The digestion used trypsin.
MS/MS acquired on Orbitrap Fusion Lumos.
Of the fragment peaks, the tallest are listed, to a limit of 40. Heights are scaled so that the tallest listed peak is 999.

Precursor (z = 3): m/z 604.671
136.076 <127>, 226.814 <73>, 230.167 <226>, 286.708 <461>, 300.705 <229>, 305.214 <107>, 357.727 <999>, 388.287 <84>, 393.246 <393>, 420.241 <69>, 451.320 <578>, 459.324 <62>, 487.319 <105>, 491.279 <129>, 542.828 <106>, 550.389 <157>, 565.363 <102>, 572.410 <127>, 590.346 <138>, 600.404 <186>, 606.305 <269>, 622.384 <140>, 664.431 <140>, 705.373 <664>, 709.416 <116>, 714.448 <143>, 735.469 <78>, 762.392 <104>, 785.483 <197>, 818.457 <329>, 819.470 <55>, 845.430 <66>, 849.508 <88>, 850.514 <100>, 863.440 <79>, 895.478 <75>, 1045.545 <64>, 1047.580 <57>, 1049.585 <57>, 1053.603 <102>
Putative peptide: (tmtpro)-N(deam)GEVLVDASGNK(tmtpro)
Probability: 99%
Matched intensity: 33%; Protein match: PA14 domain-containing protein (Bd3184, Q6MIH4); Neutral mass: 1810.991 Da; Order not shown by the fragments: G2-E3, D7-A8
Fragment annotation:
136.076 <127> [?], 226.814 <73> [?], 230.167 <226> [?], 286.708 <461> [?], 300.705 <229> [?], 305.214 <107> [intact tag], 357.727 <999> [?], 388.287 <84> [?], 393.246 <393> [?], 420.241 <69> [b1], 451.320 <578> [y1], 459.324 <62> [?], 487.319 <105> [?], 491.279 <129> [?], 542.828 <106> [?], 550.389 <157> [?], 565.363 <102> [y2], 572.410 <127> [?], 590.346 <138> [?], 600.404 <186> [?], 606.305 <269> [b3], 622.384 <140> [y3], 664.431 <140> [?], 705.373 <664> [b4], 709.416 <116> [y4], 714.448 <143> [?], 735.469 <78> [?], 762.392 <104> [?], 785.483 <197> [?], 818.457 <329> [b5], 819.470 <55> [?], 845.430 <66> [?], 849.508 <88> [?], 850.514 <100> [?], 863.440 <79> [?], 895.478 <75> [y6], 1045.545 <64> [?], 1047.580 <57> [?], 1049.585 <57> [?], 1053.603 <102> [?]